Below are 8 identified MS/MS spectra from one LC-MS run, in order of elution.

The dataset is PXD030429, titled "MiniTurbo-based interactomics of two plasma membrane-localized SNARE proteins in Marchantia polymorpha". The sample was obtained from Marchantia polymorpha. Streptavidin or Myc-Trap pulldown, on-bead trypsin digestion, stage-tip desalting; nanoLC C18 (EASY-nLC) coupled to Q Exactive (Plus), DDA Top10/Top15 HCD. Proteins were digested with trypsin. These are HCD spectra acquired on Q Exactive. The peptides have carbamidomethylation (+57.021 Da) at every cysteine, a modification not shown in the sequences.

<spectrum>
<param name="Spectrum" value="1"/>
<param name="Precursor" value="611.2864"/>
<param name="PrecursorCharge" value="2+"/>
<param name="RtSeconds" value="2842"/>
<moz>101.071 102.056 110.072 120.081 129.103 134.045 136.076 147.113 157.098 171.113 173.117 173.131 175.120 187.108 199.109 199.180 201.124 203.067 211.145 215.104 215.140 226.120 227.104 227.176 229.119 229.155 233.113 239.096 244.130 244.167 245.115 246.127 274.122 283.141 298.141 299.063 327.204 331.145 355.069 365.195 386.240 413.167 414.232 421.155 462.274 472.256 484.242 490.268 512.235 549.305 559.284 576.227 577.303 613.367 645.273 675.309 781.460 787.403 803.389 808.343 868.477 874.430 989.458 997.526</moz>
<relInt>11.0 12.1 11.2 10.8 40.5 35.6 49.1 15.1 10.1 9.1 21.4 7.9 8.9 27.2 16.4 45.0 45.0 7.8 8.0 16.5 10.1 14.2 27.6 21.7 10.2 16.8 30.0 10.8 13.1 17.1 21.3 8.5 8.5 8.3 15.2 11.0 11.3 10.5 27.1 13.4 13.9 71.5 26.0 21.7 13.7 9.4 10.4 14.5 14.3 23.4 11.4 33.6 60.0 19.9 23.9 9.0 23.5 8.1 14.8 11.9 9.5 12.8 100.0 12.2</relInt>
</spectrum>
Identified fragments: {"y1": 134.045, "y2": 233.113, "y6": 645.273, "y7": 808.343, "b2": 244.130, "b4": 414.232, "b5": 577.303, "b7": 803.389, "b8": 874.430, "b9": 989.458, "y2-H2O": 215.104, "b2-H2O": 226.120, "b2-NH3": 227.104, "b3-H2O": 283.141, "b5-H2O": 559.284, "a4": 386.240, "a5": 549.305, "internal PEA": 298.141, "internal PEAD": 413.167, "internal KGIY": 462.274, "internal PEADV": 512.235, "imm(E)": 102.056, "imm(Y)": 136.076}
Possible identities:
1) DKGIYPEADVD, 99%

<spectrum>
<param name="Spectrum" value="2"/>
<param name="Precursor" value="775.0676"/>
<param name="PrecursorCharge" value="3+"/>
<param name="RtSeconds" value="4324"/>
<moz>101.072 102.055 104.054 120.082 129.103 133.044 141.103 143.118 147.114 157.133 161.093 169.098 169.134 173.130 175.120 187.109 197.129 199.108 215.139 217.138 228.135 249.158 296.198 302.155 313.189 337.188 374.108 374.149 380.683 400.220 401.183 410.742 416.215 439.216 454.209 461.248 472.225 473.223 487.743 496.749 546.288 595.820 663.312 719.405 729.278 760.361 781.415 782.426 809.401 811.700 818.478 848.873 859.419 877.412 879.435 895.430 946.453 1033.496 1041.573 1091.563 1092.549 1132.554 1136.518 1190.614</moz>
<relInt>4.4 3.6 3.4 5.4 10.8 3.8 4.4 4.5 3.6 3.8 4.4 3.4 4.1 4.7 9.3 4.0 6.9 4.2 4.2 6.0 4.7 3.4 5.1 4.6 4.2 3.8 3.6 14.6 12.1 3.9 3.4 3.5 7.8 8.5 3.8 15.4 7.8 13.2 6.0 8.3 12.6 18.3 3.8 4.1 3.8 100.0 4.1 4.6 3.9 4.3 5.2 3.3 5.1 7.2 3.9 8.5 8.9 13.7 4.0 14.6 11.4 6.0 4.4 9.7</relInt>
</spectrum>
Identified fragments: {"y1": 175.120, "y4": 461.248, "y6": 663.312, "y7": 760.361, "y7++": 380.683, "y8": 859.419, "y9": 946.453, "y10": 1033.496, "y11": 1132.554, "b2": 169.098, "b4": 401.183, "b5": 472.225, "b10": 895.430, "b12": 1091.563, "b13": 1190.614, "b5-H2O": 454.209, "b10-H2O": 877.412, "a2": 141.103, "internal PV-CO": 169.134, "internal VS": 187.109, "internal PV": 197.129, "internal PT": 199.108, "internal PVV": 296.198, "internal APPA": 337.188, "imm(Q)": 101.072, "imm(M)": 104.054}
Possible identities:
1) APTMAPPAASPVVVSSVPSDGQTR via the M+1 peak, 99%

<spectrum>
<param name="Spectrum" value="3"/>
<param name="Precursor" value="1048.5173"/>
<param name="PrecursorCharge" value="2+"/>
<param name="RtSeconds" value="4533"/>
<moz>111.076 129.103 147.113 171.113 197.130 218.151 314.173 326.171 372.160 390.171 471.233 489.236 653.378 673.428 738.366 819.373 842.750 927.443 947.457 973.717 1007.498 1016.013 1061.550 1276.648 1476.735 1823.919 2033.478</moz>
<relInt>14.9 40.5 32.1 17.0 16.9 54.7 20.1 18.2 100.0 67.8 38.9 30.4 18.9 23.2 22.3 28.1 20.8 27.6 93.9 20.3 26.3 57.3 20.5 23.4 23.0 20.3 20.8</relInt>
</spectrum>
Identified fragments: {"y1": 147.113, "y2": 218.151, "y6": 673.428, "y9": 1061.550, "y11": 1276.648, "y13++": 738.366, "b3": 390.171, "b4": 489.236, "b7": 819.373, "y1-H2O": 129.103, "b3-CH4SO": 326.171, "b3-H2O": 372.160, "b4-H2O": 471.233, "precursor-CH4SO++": 1016.013, "internal VA": 171.113}
Possible identities:
1) EIM(+15.99)VMQAQSCDLKDLVAK via the M+1 peak, 85%

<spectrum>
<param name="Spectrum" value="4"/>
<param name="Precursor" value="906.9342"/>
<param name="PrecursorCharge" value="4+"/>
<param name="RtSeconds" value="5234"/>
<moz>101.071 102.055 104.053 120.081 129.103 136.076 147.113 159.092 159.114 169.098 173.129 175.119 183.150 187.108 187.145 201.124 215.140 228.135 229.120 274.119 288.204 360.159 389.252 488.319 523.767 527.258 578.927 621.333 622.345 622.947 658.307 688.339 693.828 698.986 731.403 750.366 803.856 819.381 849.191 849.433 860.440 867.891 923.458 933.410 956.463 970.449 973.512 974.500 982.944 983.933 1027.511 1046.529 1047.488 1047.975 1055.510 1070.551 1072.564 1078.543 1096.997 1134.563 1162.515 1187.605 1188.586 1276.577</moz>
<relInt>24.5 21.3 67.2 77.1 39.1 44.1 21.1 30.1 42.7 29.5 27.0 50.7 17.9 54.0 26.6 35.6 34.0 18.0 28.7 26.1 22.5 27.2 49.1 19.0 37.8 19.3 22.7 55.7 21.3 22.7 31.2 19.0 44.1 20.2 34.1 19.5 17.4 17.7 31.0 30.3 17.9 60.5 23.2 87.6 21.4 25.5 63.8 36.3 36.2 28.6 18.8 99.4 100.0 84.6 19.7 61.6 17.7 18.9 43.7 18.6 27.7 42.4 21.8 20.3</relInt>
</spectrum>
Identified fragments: {"y1": 175.119, "y2": 288.204, "y3": 389.252, "y4": 488.319, "y6": 731.403, "y8": 973.512, "y9": 1072.564, "y10": 1187.605, "b9": 1134.563, "b14++": 803.856, "b15++": 867.891, "b15+++": 578.927, "b16++": 933.410, "b17++": 982.944, "b18++": 1047.488, "b19++": 1096.997, "b20++": 1162.515, "b22++": 1276.577, "y8-NH3": 956.463, "internal MVE": 360.159, "imm(Q)": 101.071, "imm(E)": 102.055, "imm(M)": 104.053}
Possible identities:
1) NERQNEHLLGDQGDQMVEVMLDVNQNEVTLR via the M+1 peak, 95%

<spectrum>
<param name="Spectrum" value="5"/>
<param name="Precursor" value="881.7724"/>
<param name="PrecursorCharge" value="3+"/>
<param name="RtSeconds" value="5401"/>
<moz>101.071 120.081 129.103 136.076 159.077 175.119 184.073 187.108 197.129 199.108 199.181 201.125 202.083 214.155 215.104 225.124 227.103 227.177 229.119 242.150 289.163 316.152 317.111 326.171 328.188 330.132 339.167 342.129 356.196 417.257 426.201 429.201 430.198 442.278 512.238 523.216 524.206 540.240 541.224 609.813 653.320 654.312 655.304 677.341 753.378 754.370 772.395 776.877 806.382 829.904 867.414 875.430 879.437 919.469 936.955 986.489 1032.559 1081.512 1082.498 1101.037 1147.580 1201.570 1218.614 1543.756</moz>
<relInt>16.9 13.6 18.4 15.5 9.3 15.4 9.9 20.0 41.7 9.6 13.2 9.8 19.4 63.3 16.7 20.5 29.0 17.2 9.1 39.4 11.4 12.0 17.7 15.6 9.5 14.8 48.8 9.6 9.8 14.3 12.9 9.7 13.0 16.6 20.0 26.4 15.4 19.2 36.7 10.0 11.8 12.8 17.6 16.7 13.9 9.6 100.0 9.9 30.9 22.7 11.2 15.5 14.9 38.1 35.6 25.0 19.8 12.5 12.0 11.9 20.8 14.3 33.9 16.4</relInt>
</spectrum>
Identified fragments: {"y1": 175.119, "y2": 289.163, "y3": 417.257, "y5": 677.341, "y6": 806.382, "y7": 919.469, "y8": 1032.559, "y9": 1147.580, "y10": 1218.614, "y10++": 609.813, "y13++": 772.395, "y14++": 829.904, "y15++": 879.437, "y16++": 936.955, "y17++": 986.489, "b2": 242.150, "b3": 356.196, "b2-NH3": 225.124, "b4-NH3": 426.201, "b5-H2O": 540.240, "b5-NH3": 541.224, "b6-H2O": 653.320, "b6-NH3": 654.312, "b7-NH3": 753.378, "b8-H2O": 867.414, "b10-H2O": 1081.512, "b10-NH3": 1082.498, "a1": 101.071, "a2": 214.155, "precursor-H2O+++": 875.430, "internal NS-H2O": 184.073, "internal VD-CO": 187.108, "internal PE-CO": 199.108, "internal II-CO": 199.181, "internal DL-CO": 201.125, "internal NS": 202.083, "internal VD": 215.104, "internal PE": 227.103, "internal II": 227.177, "internal DL": 229.119, "internal SDL": 316.152, "internal NSD": 317.111, "internal PEV": 326.171, "internal DLV": 328.188, "internal DVD": 330.132, "internal DPE": 342.129, "internal VDVD": 429.201, "internal PEVAD": 512.238}
Possible identities:
1) QLNSDLVDVDPEVADIIEMEKNR via the M+1 peak, 99%

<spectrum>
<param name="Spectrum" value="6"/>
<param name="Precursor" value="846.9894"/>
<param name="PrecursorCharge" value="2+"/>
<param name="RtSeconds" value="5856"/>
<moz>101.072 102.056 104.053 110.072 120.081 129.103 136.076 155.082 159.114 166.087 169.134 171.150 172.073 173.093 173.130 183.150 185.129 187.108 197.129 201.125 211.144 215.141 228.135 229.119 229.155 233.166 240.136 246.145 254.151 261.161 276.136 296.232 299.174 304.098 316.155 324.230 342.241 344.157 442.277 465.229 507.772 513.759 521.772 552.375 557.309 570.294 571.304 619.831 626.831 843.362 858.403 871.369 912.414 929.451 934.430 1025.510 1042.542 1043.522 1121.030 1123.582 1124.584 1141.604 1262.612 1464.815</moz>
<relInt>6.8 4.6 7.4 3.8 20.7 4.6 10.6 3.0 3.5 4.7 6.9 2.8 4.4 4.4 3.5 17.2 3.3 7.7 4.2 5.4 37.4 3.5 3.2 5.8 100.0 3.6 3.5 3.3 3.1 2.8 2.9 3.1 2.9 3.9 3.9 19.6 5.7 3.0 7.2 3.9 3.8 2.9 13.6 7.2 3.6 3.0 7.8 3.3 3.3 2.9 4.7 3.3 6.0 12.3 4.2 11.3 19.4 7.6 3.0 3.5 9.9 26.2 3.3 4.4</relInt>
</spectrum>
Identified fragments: {"y2": 229.155, "y3": 342.241, "y5": 552.375, "b8": 858.403, "b9": 929.451, "b9++": 465.229, "b10": 1042.542, "b10++": 521.772, "b11": 1141.604, "b11++": 571.304, "b12++": 619.831, "b14": 1464.815, "y2-H2O": 211.144, "y3-H2O": 324.230, "b9-NH3": 912.414, "b10-NH3": 1025.510, "b11-H2O": 1123.582, "b11-NH3": 1124.584, "a1": 101.072, "internal SV-CO": 159.114, "internal VP-CO": 169.134, "internal VT-CO": 173.130, "internal AL": 185.129, "internal SV": 187.108, "internal VP": 197.129, "internal VT": 201.125, "imm(H)": 110.072, "imm(F)": 120.081}
Possible identities:
1) QSVTHSFAALVPLLPL, 90%

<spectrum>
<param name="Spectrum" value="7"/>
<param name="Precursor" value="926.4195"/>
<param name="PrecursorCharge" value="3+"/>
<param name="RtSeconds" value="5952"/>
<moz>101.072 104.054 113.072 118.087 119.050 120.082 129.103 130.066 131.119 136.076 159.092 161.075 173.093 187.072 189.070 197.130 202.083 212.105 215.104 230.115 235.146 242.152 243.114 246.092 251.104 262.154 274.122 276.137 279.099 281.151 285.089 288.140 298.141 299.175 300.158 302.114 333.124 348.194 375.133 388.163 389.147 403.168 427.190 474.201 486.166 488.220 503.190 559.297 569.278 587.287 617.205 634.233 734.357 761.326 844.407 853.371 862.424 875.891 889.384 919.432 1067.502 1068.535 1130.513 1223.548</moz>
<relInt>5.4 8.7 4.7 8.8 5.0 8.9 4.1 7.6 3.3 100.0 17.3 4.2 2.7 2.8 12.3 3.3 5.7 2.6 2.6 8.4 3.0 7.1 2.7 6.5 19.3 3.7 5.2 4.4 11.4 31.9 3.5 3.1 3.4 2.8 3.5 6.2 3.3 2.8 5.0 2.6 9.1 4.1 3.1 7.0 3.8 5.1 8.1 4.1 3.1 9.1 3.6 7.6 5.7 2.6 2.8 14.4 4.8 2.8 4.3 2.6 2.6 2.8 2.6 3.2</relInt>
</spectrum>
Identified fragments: {"y1": 118.087, "y2": 281.151, "b2": 189.070, "b3": 288.140, "b4": 403.168, "b5": 474.201, "b6": 587.287, "b7": 734.357, "b8": 862.424, "b9": 919.432, "b6-H2O": 569.278, "b8-H2O": 844.407, "b12-H2O": 1130.513, "a2": 161.075, "a6": 559.297, "internal AT": 173.093, "internal DA": 187.072, "internal NS": 202.083, "internal TQ-H2O": 212.105, "internal VD": 215.104, "internal TQ": 230.115, "internal MN": 246.092, "internal DY-CO": 251.104, "internal SW": 274.122, "internal FQ": 276.137, "internal DY": 279.099, "internal NAI": 299.175, "internal DAL": 300.158, "internal WD": 302.114, "internal MNS": 333.124, "internal NSW": 388.163, "internal SWD": 389.147, "internal NSWD": 503.190, "imm(Q)": 101.072, "imm(M)": 104.054, "imm(F)": 120.082, "imm(Y)": 136.076, "imm(W)": 159.092}
Possible identities:
1) GMVDALFQGATGMGTQNAIMNSWDYV, 90%

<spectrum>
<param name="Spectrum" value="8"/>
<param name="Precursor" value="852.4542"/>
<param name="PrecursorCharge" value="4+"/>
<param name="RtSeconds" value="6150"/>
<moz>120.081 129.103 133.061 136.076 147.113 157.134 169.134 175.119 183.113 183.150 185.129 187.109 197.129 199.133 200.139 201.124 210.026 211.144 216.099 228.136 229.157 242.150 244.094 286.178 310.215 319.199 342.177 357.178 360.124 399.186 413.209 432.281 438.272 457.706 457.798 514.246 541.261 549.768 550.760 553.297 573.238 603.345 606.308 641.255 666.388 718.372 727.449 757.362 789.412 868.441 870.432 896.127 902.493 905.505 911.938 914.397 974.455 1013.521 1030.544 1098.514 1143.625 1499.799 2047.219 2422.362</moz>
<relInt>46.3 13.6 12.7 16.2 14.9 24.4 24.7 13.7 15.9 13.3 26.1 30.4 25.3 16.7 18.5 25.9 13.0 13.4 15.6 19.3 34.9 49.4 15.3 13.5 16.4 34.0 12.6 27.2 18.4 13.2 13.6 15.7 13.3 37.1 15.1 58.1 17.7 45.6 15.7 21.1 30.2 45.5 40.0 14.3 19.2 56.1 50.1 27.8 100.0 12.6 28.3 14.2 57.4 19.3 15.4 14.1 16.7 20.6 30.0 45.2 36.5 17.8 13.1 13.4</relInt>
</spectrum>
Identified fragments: {"y1": 147.113, "y3": 319.199, "y4": 432.281, "y6": 603.345, "y7": 718.372, "y8": 789.412, "y9": 902.493, "y10": 1030.544, "y11": 1143.625, "y14": 1499.799, "y23": 2422.362, "b2": 185.129, "b7": 757.362, "b8": 870.432, "b10": 1098.514, "y1-H2O": 129.103, "y2-H2O": 200.139, "y2-NH3": 201.124, "y10-NH3": 1013.521, "b6-NH3": 641.255, "a2": 157.134, "internal ADG": 244.094, "internal ITA": 286.178, "internal PVL": 310.215, "internal LNN": 342.177, "internal LQD": 357.178, "internal PM(+15.99)D": 360.124, "internal SDPV": 399.186, "internal PVLQ": 438.272, "internal PVLQD": 553.297}
Possible identities:
1) LAPM(+15.99)DNVLNNLALSDPVLQDILQLADGNITAK via the M+1 peak, 90%